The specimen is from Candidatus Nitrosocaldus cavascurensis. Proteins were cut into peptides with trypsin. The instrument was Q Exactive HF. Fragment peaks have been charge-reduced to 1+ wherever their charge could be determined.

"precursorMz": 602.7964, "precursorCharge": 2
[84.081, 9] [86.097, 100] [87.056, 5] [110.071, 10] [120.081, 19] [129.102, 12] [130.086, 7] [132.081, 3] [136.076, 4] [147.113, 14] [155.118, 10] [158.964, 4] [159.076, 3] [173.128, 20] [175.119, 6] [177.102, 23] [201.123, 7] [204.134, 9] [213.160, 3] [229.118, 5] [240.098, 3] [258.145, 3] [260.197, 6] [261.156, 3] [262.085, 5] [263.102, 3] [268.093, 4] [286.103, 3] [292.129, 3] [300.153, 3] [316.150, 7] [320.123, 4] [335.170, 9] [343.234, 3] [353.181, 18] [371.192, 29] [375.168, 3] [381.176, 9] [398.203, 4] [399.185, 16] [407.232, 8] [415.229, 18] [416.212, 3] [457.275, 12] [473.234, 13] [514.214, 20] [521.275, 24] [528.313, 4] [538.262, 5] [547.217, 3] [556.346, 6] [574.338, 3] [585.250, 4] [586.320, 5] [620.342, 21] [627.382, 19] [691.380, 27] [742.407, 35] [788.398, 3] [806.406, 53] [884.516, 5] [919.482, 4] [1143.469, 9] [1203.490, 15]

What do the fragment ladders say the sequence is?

With a charge of 2+, the precursor at m/z 602.7964 amounts to 1203.578 Da as a neutral molecule.

Here is the y series, read from the C-terminus and starting from water plus a proton (19.018):
y1 147.113: +128.095 = K
y2 260.197: +113.084 = L/I
y3 407.232: +147.035 = M(+15.99)
y4 521.275: +114.043 = N
y5 620.342: +99.067 = V
y6 691.380: +71.038 = A
y7 806.406: +115.026 = D
y8 919.482: +113.076 = L/I
The gap from the last y ion to the whole peptide (MH+) is 285.10, which corresponds to an unassigned stretch

b series (read from the N-terminus; start 1.007, a proton):
b(n) 286.103: +285.096 = an unassigned stretch
b(n) 399.185: +113.082 = L/I
b(n) 514.214: +115.029 = D
b(n) 585.250: +71.036 = A

From these steps alone: <gap 285.096>LDAVNM[Oxidation]LK. Any L could be I.

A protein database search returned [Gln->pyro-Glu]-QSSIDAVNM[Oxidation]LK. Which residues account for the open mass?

[Gln->pyro-Glu]-QSS weighs 285.096, for the gap of 285.096.
Calculated mass 1203.581 Da; observed 1203.578 Da.

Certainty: very high
Assignments: 86.10 L/I immonium, 806.41 y_7, 742.41 y_7-CH4SO, 371.19 a_4, 691.38 y_6, 521.28 y_4, 620.34 y_5, 173.13 int SI-CO, 514.21 b_5, 627.38 y_6-CH4SO, 399.19 b_4, 147.11 y_1, 457.28 y_4-CH4SO, 129.10 y_1-H2O, 84.08 K-NH3 immonium, 381.18 b_4-H2O, 407.23 y_3, 316.15 int SID, 130.09 y_1-NH3, 201.12 int SI, 556.35 y_5-CH4SO, 260.20 y_2, 262.09 int NM[Oxidation], 87.06 N immonium, 229.12 int ID, 585.25 b_6, 268.09 b_3-H2O, 919.48 y_8, 300.15 int IDA, 375.17 int NM[Oxidation]L, 286.10 b_3, 343.23 y_3-CH4SO, 788.40 y_7-H2O